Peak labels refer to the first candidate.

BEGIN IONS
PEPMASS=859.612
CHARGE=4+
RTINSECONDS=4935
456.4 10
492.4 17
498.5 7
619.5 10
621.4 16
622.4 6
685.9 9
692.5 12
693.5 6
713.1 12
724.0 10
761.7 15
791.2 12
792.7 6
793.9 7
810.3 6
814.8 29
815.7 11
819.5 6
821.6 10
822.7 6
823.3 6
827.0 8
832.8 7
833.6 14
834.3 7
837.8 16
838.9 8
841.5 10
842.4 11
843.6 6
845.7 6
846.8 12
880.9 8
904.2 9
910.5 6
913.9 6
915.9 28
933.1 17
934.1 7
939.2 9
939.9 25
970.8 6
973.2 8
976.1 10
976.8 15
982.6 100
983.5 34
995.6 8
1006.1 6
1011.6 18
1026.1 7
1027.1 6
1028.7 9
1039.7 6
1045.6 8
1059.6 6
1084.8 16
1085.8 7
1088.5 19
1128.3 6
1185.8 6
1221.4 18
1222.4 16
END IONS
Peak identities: 492.4: y4, 621.4: y5, 692.5: y6, 821.6: y7, 995.6: y8, 498.5: y8 2+, 970.8: b17 2+, 685.9: b18 3+, 1084.8: b19 2+, 1128.3: b20 2+, 1221.4: b22 2+, 982.6: b26 3+, 814.8: b14 2+ or b22 3+, 622.4: y5 M+1, 693.5: y6 M+1, 822.7: y7 M+1
Peptide call: SEDADRC(cam)TLPEHESPSQDISDAC(pam)EAESTER - 0.35 or something unlisted - 0.65
Precursor neutral mass: 3434.419 Da

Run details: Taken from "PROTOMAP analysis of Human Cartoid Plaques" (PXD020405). Sample: Homo sapiens. 100 µg protein extract separated on 10% SDS-PAGE; each lane cut into 22 bands, in-gel trypsin digestion; label-free LC-MS/MS on LTQ or LTQ Orbitrap Velos. Sample details: material: carotid atherosclerotic plaque tissue; clinical group: carotid atherosclerosis; method: SDS-PAGE in-gel tryptic digest, label-free LC-MS/MS; fraction: gel band 3. Cleavage enzyme: trypsin. Ions fragmented via CID. Low-resolution MS/MS; allow 0.5 m/z on fragment masses.